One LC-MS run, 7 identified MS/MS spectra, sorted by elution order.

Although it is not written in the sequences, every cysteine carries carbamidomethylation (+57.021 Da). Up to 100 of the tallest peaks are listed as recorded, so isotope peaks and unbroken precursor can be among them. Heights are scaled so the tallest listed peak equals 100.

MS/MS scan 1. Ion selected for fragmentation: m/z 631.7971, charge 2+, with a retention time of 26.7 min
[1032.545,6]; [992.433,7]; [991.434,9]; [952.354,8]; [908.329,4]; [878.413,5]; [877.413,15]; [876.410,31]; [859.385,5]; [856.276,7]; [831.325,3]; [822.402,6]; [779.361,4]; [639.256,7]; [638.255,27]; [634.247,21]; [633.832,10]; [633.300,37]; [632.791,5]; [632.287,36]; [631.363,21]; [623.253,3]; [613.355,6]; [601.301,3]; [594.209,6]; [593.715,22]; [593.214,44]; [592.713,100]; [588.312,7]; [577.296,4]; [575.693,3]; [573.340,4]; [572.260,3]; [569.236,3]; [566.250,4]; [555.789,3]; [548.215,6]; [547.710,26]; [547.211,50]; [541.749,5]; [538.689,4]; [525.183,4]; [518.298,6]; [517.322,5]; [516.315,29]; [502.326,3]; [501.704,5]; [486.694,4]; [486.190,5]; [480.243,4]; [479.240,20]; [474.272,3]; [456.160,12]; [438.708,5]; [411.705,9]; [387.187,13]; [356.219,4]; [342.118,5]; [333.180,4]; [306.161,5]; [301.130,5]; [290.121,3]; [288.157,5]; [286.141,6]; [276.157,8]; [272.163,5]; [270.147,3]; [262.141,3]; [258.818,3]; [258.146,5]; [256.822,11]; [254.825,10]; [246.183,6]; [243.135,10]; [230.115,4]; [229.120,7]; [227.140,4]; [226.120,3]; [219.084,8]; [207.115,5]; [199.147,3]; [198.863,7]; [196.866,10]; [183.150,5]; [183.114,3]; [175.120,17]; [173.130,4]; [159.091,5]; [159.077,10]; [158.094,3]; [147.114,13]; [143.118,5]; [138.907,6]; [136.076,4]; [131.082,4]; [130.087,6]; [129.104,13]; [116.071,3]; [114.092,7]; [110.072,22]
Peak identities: y1 +K 147.11; y5 577.30; y7 +SD 779.36; y8 +P 876.41; y8(2+) 438.71; y9 +D 991.43; b2 +TG 159.08; b3 +I 272.16; b4 +D 387.19; y1-H2O 129.10; y1-NH3 130.09; y8-NH3 859.39; y11-H2O(2+) 572.26; a2 131.08; y8 M+1 877.41; y8 M+2 878.41; y9 M+1 992.43
Best candidate: TGIDPSDNTTNK - very high, 98%
Precursor error: +0.8 ppm
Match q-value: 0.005

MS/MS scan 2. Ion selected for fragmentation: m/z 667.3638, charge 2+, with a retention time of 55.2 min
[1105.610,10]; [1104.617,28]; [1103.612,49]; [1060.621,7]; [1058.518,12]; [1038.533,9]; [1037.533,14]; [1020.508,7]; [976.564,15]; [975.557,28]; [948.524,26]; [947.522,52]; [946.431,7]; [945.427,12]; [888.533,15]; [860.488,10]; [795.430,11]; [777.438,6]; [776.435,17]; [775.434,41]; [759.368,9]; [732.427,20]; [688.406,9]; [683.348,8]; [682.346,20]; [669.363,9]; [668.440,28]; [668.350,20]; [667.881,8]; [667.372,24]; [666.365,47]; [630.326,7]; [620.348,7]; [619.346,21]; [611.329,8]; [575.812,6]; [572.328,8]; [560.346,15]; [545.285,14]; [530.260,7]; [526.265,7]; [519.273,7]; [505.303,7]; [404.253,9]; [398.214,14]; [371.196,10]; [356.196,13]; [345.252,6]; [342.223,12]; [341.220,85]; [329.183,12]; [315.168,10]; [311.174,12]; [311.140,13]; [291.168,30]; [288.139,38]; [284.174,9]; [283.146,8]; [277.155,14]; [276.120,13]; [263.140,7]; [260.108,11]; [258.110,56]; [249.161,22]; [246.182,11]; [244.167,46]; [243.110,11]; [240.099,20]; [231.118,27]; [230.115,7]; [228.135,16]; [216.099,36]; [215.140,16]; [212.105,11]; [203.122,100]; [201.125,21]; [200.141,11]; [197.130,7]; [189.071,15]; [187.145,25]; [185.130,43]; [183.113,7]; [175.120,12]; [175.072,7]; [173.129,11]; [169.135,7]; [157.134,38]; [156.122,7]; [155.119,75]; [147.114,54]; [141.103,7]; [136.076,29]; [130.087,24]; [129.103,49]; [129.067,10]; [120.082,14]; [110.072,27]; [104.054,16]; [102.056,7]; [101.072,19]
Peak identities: y1 +K 147.11; y2 +V 246.18; y3 +V 345.25; y5 +SQ 560.35; y6 +Q 688.41; y7 +S 775.43; y8 +L 888.53; y9 +S 975.56; y11 +GA 1103.61; b2 +VM 231.12; b3 +G 288.14; y1-H2O 129.10; y1-NH3 130.09; a2 203.12; int. GAS 216.10; int. MGA 260.11; int. LSQ-H2O 311.17; int. SQV 315.17; int. LSQ 329.18; Q immonium 101.07; M immonium 104.05; y7 M+1 776.44; y7 M+2 777.44; y9 M+1 976.56; y11 M+1 1104.62
Best candidate: VMGASLSQSQVVK - very high, 99%
Precursor error: +4.4 ppm
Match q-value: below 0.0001
Another precursor seems to contribute: SSTISQINTISGK, 2+, precursor 668.36. Ions: b2 175.07; b3 276.12; y3 291.17; y4 404.25; y5 505.30; y6 619.35; y7 732.43; y8 860.49; y9 947.52

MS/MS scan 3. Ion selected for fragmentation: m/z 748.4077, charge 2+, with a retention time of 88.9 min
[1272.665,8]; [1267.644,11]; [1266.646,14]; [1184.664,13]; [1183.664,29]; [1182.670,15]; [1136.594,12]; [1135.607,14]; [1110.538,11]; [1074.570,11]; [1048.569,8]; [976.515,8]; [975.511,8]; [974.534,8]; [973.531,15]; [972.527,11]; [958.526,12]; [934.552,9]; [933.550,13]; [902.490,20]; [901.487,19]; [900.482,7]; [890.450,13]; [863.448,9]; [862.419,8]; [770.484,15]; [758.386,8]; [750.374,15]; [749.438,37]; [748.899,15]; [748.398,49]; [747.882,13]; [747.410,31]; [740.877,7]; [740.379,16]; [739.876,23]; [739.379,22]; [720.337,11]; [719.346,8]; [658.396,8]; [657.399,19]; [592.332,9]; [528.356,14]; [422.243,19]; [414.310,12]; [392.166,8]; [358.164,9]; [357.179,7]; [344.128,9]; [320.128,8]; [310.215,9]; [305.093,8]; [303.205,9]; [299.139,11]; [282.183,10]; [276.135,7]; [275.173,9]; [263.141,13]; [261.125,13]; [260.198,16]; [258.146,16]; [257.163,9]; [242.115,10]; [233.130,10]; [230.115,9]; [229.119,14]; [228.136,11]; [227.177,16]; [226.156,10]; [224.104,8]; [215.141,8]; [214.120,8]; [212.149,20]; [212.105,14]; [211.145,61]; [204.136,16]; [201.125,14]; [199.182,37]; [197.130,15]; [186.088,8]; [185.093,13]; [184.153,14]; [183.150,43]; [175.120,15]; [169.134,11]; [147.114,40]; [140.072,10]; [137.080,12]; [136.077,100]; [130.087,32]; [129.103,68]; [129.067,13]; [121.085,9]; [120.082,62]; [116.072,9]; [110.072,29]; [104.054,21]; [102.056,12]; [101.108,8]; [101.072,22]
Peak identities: y1 +K 147.11; y2 +Q 275.17; y3 +F 422.24; b2 +KP 226.16; b7 862.42; b8 +L 975.51; b9 +V 1074.57; y1-H2O 129.10; y1-NH3 130.09; y2-H2O 257.16; y2-NH3 258.15; y8-H2O 958.53; a1 101.11; int. PYM 392.17; Q immonium 101.07; M immonium 104.05; F immonium 120.08; Y immonium 136.08; F immonium M+1 121.09; Y immonium M+1 137.08; b8 M+1 976.52
Best candidate: KPYMINDLVFQK - very high, 99%
Precursor error: +6.9 ppm
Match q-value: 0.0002

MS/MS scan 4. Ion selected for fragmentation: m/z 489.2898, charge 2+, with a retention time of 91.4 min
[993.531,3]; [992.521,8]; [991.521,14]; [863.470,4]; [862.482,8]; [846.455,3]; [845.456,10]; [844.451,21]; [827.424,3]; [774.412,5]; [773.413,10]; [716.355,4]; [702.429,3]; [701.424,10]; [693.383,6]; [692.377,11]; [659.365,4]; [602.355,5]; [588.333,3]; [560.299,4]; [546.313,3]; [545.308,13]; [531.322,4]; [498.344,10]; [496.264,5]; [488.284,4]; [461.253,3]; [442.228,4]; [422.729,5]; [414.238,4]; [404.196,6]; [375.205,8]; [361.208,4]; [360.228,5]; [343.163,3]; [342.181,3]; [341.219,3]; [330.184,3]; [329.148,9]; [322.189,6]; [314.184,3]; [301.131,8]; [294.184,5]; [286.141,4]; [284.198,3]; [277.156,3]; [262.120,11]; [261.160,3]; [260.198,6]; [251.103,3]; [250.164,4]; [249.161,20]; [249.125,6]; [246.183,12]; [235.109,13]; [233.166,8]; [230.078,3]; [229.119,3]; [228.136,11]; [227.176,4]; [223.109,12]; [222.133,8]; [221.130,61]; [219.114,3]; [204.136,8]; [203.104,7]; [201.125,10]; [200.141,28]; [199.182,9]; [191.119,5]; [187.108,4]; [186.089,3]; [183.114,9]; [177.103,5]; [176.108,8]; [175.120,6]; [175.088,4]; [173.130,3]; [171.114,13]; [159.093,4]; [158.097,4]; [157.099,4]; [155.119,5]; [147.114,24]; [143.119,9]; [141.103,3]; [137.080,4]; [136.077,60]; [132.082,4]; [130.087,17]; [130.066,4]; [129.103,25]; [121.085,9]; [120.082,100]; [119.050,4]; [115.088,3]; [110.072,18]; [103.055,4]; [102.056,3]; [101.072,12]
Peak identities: y1 +K 147.11; y2 +L 260.20; y5 +DNL 602.36; y6 +V 701.42; b2 +YI 277.16; y1-H2O 129.10; y1-NH3 130.09; a2 249.16; Y immonium 136.08; Y immonium M+1 137.08; a2 M+1 250.16; y6 M+1 702.43
Best candidate: YIVDNLLK - high, 95%
Precursor error: +5.8 ppm
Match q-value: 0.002
Another precursor seems to contribute: TFNLFANVRPCK, 3+, precursor 489.59. Ions: b2 249.13; y3 404.20; y4 560.30; y5 659.37; y6 773.41; y7 844.45; y8 991.52

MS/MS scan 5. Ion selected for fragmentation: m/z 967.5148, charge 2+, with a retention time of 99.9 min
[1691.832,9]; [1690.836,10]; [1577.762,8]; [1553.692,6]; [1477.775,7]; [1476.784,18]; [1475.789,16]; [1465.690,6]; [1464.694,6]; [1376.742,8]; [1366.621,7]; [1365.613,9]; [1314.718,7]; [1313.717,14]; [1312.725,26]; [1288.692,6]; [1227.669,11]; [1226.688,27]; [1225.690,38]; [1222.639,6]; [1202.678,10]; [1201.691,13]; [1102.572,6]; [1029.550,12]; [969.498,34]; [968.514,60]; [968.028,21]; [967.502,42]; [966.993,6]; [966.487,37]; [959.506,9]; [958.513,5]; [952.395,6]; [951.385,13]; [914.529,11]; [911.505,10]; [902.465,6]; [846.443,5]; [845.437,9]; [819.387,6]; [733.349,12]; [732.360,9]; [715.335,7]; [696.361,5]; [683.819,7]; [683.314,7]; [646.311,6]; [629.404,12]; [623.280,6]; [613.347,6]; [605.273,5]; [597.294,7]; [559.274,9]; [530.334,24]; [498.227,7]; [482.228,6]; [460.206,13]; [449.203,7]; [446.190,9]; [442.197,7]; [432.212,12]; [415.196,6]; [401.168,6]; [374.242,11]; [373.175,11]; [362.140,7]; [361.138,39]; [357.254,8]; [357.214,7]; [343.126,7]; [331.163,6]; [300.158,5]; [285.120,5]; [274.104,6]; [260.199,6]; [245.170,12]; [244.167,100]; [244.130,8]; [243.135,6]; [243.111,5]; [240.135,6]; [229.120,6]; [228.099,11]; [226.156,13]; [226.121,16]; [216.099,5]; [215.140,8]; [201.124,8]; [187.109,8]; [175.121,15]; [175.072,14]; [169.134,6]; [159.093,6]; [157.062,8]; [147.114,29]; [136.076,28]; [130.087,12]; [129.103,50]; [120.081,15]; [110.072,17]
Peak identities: y1 +K 147.11; y2 +P 244.17; y3 +I 357.25; y11 1201.69; b2 +DK 244.13; b3 +S 331.16; b4 +D 446.19; b5 +L 559.27; b6 +S 646.31; b7 +S 733.35; b13 1365.61; b13(2+) 683.31; b14 +V 1464.69; b15 +L 1577.76; b16 +I 1690.84; y1-H2O 129.10; y1-NH3 130.09; y2-H2O 226.16; b2-H2O 226.12; b7-H2O 715.34; precursor-H2O(2+) 958.51; int. VGYE 449.20; Y immonium 136.08; y2 M+1 245.17; b13(2+) M+1 683.82; b13 M+1 1366.62; b14 M+1 1465.69; b16 M+1 1691.83
Best candidate: DKSDLSSPSVGYEVLIPK - very high, 99%
Precursor error: +5.5 ppm
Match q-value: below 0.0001

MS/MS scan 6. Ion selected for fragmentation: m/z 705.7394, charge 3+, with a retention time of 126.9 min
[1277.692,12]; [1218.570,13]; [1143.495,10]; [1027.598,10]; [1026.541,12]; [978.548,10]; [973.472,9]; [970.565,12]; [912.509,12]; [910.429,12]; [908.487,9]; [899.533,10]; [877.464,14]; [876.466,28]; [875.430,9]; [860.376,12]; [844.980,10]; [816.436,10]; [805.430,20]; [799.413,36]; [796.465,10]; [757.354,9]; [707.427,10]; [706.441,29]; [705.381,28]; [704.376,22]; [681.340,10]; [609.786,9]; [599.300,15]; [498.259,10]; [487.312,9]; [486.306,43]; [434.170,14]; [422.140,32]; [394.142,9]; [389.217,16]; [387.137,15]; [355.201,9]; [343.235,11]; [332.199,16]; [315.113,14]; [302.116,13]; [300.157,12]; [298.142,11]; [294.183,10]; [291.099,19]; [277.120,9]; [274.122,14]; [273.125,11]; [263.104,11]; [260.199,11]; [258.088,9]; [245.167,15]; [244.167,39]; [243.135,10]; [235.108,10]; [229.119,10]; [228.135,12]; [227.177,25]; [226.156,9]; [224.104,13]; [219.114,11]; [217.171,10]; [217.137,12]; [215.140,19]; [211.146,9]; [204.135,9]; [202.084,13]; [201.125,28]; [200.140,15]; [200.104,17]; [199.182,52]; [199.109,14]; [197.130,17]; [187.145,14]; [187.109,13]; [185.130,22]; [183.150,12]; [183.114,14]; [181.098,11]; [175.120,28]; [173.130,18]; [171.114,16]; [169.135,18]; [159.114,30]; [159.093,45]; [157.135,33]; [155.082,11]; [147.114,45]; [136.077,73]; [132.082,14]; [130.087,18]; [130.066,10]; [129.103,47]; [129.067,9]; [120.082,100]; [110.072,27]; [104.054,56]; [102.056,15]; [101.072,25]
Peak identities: y1 +R 175.12; y4 +PTI 486.31; y8 978.55; b2 +IL 227.18; b9-NH3 908.49; a2 199.18; Q immonium 101.07; H immonium 110.07; y4 M+1 487.31
Best candidate: ILSNPTLADLVNQHIPTIR - high, 90%
Precursor error: +5.5 ppm
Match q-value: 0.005

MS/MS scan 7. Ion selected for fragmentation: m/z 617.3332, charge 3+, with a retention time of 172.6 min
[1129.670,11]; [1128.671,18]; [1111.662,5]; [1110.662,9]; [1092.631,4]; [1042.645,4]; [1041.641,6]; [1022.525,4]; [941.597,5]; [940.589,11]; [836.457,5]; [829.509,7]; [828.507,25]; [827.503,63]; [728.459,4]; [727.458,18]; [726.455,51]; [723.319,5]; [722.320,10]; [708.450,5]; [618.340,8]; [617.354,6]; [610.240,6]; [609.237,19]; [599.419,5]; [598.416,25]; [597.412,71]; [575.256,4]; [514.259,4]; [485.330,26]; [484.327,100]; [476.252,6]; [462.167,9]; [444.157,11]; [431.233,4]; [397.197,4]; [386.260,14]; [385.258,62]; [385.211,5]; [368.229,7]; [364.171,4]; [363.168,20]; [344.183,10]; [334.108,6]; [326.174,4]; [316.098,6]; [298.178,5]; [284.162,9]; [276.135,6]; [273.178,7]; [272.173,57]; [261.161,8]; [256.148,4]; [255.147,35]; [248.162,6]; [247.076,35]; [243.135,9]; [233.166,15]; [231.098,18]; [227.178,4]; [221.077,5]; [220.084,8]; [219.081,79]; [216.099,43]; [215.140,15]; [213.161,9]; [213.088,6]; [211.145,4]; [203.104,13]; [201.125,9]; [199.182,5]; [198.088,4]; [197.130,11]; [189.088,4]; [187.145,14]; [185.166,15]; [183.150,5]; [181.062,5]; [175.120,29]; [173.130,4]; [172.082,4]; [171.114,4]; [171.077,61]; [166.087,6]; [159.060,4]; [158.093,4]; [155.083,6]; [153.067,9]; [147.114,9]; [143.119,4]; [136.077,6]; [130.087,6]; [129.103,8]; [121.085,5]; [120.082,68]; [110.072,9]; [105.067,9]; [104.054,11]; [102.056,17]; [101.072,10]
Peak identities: y1 +R 175.12; y2 +P 272.17; y3 +L 385.26; y4 +V 484.33; y5 +L 597.41; y6 +E 726.46; y7 +T 827.50; y8 +L 940.59; y9 +T 1041.64; y10 +S 1128.67; b2 +DM 247.08; b3 +S 334.11; b4 +Q 462.17; b5 +F 609.24; b6 +I 722.32; y1-NH3 158.09; y2-NH3 255.15; y3-NH3 368.23; y6-H2O 708.45; y10-H2O 1110.66; b3-H2O 316.10; b4-H2O 444.16; a2 219.08; int. ST-H2O 171.08; int. IS-CO 173.13; int. LP-CO 183.15; int. LV-CO 185.17; int. TL-CO 187.15; int. ST 189.09; int. TL-H2O 197.13; int. SQ-H2O 198.09; int. IS 201.13; int. TE-CO 203.10; int. LP 211.15; int. TE-H2O 213.09; int. LV 213.16; int. TL 215.14; int. SQ 216.10; int. TE 231.10; int. FI-CO 233.17; int. EL 243.14; int. FI 261.16; int. QF 276.14; int. LTE-H2O 326.17; int. LTE 344.18; int. SQF 363.17; int. SQFI 476.25; Q immonium 101.07; E immonium 102.06; M immonium 104.05; F immonium 120.08; F immonium M+1 121.09; int. ST-H2O M+1 172.08; a2 M+1 220.08; y2-NH3 M+1 256.15; y2 M+1 273.18; int. SQF M+1 364.17; y3 M+1 386.26; y4 M+1 485.33; y5 M+1 598.42; y5 M+2 599.42; b5 M+1 610.24; b6 M+1 723.32; y6 M+1 727.46; y6 M+2 728.46; y7 M+1 828.51; y7 M+2 829.51; y8 M+1 941.60; y9 M+1 1042.65; y10-H2O M+1 1111.66; y10 M+1 1129.67
Best candidate: DMSQFISTLTELVLPR - very high, 99%
Precursor error: +6.6 ppm
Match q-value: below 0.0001

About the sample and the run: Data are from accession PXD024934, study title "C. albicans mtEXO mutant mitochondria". The sample material stems from Candida albicans. Sample details: material: isolated mitochondria; extract: FASP trypsin digest. Cleavage enzyme: trypsin. Instrument: LTQ Orbitrap Elite, HCD.